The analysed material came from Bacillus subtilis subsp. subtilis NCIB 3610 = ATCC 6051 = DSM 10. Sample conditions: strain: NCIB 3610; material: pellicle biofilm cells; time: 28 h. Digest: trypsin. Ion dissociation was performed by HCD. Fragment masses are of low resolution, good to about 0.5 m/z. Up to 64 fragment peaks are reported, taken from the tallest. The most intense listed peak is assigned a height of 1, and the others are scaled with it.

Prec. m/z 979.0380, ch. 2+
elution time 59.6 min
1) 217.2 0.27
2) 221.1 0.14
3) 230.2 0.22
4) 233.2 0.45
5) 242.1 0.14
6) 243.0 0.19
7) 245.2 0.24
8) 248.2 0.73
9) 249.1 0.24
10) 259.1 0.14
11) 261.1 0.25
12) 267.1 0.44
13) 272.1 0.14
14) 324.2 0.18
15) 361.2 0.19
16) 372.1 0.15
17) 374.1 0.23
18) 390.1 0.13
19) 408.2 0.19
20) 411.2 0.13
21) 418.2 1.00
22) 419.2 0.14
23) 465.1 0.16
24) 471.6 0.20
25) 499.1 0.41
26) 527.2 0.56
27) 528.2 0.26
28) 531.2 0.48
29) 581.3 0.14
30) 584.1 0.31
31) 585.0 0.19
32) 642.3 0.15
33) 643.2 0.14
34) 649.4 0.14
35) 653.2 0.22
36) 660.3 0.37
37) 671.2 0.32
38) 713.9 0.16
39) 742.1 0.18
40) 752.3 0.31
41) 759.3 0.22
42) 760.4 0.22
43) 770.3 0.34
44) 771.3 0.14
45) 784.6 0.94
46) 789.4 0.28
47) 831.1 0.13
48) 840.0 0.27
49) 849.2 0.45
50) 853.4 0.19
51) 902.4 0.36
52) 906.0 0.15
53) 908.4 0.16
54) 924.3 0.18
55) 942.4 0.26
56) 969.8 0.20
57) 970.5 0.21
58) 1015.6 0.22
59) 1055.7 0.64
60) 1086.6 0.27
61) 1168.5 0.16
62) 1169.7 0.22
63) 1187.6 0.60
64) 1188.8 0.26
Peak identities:
| m/z | ion |
|---|---|
| 248.2 | y(2) |
| 361.2 | y(3) |
| 418.2 | y(4) |
| 531.2 | y(5) |
| 660.3 | y(6) |
| 789.4 | y(7) |
| 902.4 | y(8) |
| 1015.6 | y(9) |
| 1086.6 | y(10) |
| 1187.6 | y(11) |
| 784.6 | y(15)^2 |
| 849.2 | y(16)^2 |
| 261.1 | b(2) |
| 390.1 | b(3) |
| 527.2 | b(4) |
| 584.1 | b(5) |
| 671.2 | b(6) |
| 770.3 | b(7) |
| 942.4 | b(9) |
| 1168.5 | b(11) |
| 642.3 | y(6)-H2O |
| 243.0 | b(2)-H2O |
| 372.1 | b(3)-H2O |
| 653.2 | b(6)-H2O |
| 752.3 | b(7)-H2O |
| 853.4 | b(8)-H2O |
| 924.3 | b(9)-H2O |
| 233.2 | a(2) |
| 419.2 | y(4) 13C |
| 528.2 | b(4) 13C |
| 1188.8 | y(11) 13C |
Putative IDs:
1. FIEHGSVTALLEEIGLTK (prob. 0.99)
Mods: none | Calculated mass: 1956.0568 Da | Backbone bonds with an ion: 15 of 17 | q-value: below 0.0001 | Order not fixed by the main ion series: F1-I2, T17-K18